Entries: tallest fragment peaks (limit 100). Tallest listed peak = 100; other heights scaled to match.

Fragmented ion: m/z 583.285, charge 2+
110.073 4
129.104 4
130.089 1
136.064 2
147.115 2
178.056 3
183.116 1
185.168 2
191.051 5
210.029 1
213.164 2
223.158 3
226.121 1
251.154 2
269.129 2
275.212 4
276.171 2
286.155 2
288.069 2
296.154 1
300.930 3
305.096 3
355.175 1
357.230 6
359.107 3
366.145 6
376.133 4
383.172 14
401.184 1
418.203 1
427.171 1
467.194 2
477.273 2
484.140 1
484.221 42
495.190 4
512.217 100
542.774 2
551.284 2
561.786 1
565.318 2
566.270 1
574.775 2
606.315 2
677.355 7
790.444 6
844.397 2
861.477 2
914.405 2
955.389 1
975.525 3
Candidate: (carb)-M(ox)NALAESDKK
P(correct): 90%
PTMs: carbamylation on the N-terminus and oxidation on M1
Calculated monoisotopic mass: 1164.5445 Da
Share of listed intensity explained: 20%
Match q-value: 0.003
Protein: Small ribosomal subunit protein uS19 (rpsS, A0AAW9K890)
Position in protein: 19-28
Taxon: Carnobacterium maltaromaticum
Order taken from the database: S7-D8
Ions assigned: 129.104 (y1-H2O); 130.089 (y1-NH3); 147.115 (y1); 191.051 (b1); 275.212 (y2); 288.069 (b2-NH3); 305.096 (b2); 359.107 (b3-NH3); 376.133 (b3); 477.273 (y4); 551.284 (precursor-CH4SO++); 574.775 (precursor-NH3++); 606.315 (y5); 677.355 (y6); 790.444 (y7); 861.477 (y8); 975.525 (y9)

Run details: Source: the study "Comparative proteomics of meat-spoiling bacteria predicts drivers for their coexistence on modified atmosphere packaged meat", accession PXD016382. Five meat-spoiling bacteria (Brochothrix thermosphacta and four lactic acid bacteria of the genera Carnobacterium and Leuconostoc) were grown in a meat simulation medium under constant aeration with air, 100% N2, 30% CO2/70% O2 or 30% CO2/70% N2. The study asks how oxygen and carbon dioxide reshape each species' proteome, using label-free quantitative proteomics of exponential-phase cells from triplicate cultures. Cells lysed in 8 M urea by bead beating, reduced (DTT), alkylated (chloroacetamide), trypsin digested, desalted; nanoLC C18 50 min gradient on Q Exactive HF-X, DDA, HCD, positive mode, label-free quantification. Sample conditions: material: bacterial cells; medium: meat simulation medium; time: exponential growth phase. Digestion was done with trypsin. Measured on Q Exactive HF-X (HCD).